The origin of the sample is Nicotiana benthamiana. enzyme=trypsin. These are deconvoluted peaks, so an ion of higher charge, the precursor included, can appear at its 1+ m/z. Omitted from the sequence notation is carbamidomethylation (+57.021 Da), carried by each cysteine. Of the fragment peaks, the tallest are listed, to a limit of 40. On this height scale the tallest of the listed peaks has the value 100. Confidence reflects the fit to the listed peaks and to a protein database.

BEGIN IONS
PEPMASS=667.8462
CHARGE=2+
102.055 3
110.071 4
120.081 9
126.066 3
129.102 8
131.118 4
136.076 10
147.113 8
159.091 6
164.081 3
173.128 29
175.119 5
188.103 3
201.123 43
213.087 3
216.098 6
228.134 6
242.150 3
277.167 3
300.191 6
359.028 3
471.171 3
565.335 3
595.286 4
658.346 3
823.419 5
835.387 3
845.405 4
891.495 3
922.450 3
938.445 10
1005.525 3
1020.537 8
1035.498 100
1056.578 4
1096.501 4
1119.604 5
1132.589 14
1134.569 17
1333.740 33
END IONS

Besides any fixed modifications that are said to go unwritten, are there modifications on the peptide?
None.

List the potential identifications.
SIVPDEEFSLAK
Confidence: firm

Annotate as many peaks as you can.
102.055: E immonium; 120.081: F immonium; 129.102: y1-H2O; 147.113: y1; 173.128: a2; 201.123: b2; 213.087: int PD; 300.191: b3; 471.171: int PDEE; 565.335: y5; 823.419: y7; 938.445: y8; 1035.498: y9; 1134.569: y10

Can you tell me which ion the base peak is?
Peak m/z 1035.498 -> y9: the last 9 residues (PDEEFSLAK), charge 1+.

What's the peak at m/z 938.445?
m/z 938.445, ion y8, the last 8 residues (DEEFSLAK), charge 1+.